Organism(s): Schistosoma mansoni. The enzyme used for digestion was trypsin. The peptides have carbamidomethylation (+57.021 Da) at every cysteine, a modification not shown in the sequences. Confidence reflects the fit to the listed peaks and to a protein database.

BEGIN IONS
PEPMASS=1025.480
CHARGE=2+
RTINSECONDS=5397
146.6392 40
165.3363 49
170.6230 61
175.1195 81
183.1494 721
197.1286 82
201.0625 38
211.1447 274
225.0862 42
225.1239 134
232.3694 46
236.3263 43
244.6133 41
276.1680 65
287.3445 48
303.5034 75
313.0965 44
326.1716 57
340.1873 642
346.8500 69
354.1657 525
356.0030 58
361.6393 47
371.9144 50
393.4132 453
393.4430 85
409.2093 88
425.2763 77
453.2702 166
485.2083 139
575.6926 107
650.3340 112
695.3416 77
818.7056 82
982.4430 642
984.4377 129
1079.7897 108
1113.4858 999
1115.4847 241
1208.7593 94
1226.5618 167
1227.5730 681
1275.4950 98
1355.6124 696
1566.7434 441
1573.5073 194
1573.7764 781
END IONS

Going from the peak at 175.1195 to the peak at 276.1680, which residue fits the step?
The peaks are 101.0485 apart, matching threonine (T) with residue mass 101.0477.

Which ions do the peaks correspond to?
y1 = 175.1195, y2 = 276.1680, y5 = 650.3340, y8 = 982.4430, y9 = 1113.4858, y10 = 1226.5618, y11 = 1355.6124, b2 = 225.1239, b3 = 354.1657, b4 = 485.2083, b6 = 695.3416, a2 = 197.1286, a3 = 326.1716, int PIE = 340.1873, int PIEI = 453.2702

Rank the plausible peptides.
(pyro)-QLEMPIEIMCTATCITR, 0.99

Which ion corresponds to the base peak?
The ion observed at m/z 1113.4858 is y9. It represents the last 9 residues (MCTATCITR), charge 1+.

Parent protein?
Cell polarity protein (A0A5K4ELY6), residues 2389 to 2405; the same sequence is also encoded elsewhere (other genes: 2).